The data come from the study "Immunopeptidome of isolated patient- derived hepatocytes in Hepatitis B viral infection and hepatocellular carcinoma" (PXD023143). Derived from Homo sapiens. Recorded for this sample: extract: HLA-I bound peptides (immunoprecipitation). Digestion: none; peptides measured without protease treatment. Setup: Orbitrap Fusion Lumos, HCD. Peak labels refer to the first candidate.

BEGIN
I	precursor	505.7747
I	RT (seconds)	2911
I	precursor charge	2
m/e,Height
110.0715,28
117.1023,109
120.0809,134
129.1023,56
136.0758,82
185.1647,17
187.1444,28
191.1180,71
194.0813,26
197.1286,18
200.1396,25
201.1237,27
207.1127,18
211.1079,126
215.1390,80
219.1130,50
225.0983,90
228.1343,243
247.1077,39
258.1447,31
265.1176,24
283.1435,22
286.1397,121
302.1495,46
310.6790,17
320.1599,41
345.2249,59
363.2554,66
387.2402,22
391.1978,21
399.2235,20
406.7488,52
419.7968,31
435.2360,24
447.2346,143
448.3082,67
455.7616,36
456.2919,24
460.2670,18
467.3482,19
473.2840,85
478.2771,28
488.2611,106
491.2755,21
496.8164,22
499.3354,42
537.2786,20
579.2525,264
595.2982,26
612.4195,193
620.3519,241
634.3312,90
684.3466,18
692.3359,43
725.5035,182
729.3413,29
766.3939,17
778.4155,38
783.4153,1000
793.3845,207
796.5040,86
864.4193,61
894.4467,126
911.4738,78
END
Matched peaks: {"y_3 +RAV": 345.2249, "y_4 +Q": 473.2840, "y_5 +F": 620.3519, "y_5^2": 310.6790, "y_6 +Y": 783.4153, "y_7 +Q": 911.4738, "b_2 +VQ": 228.1343, "b_3 +Y": 391.1978, "b_7^2": 447.2346, "y_6-NH3": 766.3939, "y_7-NH3": 894.4467, "b_2-NH3": 211.1079, "a_2": 200.1396, "int(YFQR)": 595.2982, "immonium F": 120.0809, "immonium Y": 136.0758}
Possible identities:
* VQYFQRAV, very strong, 99%
Chemical formula: C47H71N13O12 | Monoisotopic mass: 1009.5345 Da | Intensity explained: 47% | Protein: Tetratricopeptide repeat protein 39C (TTC39C, Q8N584) | Location: 505-512 | Protein's organism: Homo sapiens | Measured neutral mass: 1009.535 Da | Residues whose order the peaks leave open: R6-A7